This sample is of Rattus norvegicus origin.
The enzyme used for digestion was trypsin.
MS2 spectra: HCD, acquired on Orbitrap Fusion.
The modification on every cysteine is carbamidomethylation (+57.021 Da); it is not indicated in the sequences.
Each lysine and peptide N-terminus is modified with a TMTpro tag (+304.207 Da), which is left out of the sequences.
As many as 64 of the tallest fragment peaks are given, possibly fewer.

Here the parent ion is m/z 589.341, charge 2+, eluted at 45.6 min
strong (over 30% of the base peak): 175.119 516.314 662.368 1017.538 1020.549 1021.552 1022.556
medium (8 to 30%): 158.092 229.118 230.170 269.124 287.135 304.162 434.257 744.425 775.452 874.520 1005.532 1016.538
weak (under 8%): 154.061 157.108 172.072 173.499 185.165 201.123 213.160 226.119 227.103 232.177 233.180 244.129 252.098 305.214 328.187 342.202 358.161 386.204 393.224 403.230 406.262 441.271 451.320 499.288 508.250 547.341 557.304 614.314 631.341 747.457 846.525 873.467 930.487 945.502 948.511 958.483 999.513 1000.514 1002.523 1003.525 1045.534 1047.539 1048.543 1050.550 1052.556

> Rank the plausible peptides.
1. ELDLVER (0.99)

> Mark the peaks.
y1	175.119
y2	304.162
y3	403.230
y4	516.314
y5	631.341
y6	744.425
b1	434.257
b2	547.341
b3	662.368
b4	775.452
b5	874.520
y1-H2O	157.108
y1-NH3	158.092
y2-NH3	287.135
y3-NH3	386.204
y4-NH3	499.288
y5-NH3	614.314
a1	406.262
a4	747.457
a5	846.525
LV-CO internal	185.165
LD-CO internal	201.123
LV internal	213.160
LD internal	229.118
DLV internal	328.187
LDL internal	342.202
LDLV internal	441.271
whole tag	305.214

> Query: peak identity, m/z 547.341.
m/z: 547.341 | Ion: b2 | Description: the first 2 residues (EL), charge 1+

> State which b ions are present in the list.
b1, b2, b3, b4 and b5.